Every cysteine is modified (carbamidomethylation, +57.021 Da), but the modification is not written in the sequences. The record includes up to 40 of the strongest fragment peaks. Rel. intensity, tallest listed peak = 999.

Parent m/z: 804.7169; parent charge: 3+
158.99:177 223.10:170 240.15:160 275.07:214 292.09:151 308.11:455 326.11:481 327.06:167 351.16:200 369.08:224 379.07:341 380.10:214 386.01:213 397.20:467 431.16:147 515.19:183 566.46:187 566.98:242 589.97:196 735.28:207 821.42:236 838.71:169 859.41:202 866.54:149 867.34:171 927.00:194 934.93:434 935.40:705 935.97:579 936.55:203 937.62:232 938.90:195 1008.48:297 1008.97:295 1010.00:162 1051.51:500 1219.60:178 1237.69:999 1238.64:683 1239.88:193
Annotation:
- 275.07: y(2)
- 431.16: y(4)
- 821.42: y(8)
- 1051.51: y(10)
- 1237.69: y(11)
- 935.40: y(18)++
- 1008.48: y(19)++
- 326.11: b(3)
- 397.20: b(4)
- 1219.60: y(11)-H2O
- 308.11: b(3)-H2O
- 379.07: b(4)-H2O
- 158.99: imm(W)
- 1238.64: y(11) isotope
Matches:
* [Gln->pyro-Glu]-QLTAFGSDDGTVWDDGAYVGVKK	90%
PTMs: cyclisation to pyroglutamate on the N-terminus; Elemental formula: C108H158N26O37; Calculated monoisotopic mass: 2411.1281 Da; Matched intensity: 51%; Backbone bonds with an ion: 8 of 22; Organism: Arabidopsis thaliana; Precursor neutral mass: 2411.129 Da

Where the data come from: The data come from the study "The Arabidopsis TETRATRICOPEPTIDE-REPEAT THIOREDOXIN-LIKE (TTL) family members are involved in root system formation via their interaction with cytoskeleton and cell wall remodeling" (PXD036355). The sample derives from Arabidopsis thaliana. Conditions of this sample: material: seedlings (2-week-old); extract: anti-GFP immunoprecipitate. Proteins were cut into peptides with trypsin. Acquisition instrument: Orbitrap Fusion. Expect fragment mass errors of up to 0.5 m/z.